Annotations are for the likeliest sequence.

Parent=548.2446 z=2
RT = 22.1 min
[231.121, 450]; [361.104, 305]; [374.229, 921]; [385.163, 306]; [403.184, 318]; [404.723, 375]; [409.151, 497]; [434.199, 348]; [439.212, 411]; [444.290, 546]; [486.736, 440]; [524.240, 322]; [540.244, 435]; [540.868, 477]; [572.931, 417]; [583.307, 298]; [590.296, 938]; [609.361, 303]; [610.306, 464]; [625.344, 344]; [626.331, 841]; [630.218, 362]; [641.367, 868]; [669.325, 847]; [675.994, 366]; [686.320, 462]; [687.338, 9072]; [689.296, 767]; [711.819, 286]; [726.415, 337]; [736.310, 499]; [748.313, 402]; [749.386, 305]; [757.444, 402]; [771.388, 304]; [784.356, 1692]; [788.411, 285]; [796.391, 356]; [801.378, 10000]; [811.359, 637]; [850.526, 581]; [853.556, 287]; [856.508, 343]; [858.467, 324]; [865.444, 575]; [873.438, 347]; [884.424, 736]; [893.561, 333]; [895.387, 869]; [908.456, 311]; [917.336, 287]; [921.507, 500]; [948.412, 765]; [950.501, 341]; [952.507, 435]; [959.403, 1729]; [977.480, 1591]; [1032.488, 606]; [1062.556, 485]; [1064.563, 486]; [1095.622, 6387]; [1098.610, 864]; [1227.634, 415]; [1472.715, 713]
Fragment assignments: 409.151 -> b3, 669.325 -> y6-H2O, 687.338 -> y6, 784.356 -> y7-NH3, 801.378 -> y7, 948.412 -> y8
Suggested sequence: FM(ox)NPTDQAR
Estimated probability: 0.99
Modifications: oxidation on M2
Elemental formula: C45H70N14O16S
Calculated monoisotopic mass: 1094.4815 Da
Backbone bonds with an ion: 3 of 8
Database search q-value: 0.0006
Organism: Homo sapiens
Measured neutral mass: 1094.475 Da

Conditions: Organism of origin: Homo sapiens. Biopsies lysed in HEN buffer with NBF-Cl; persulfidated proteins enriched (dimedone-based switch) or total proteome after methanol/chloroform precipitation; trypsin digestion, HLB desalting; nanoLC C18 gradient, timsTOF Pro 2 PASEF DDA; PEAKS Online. Sample conditions: material: esophageal biopsy. Enzyme: trypsin. Acquisition instrument: timsTOF Pro 2.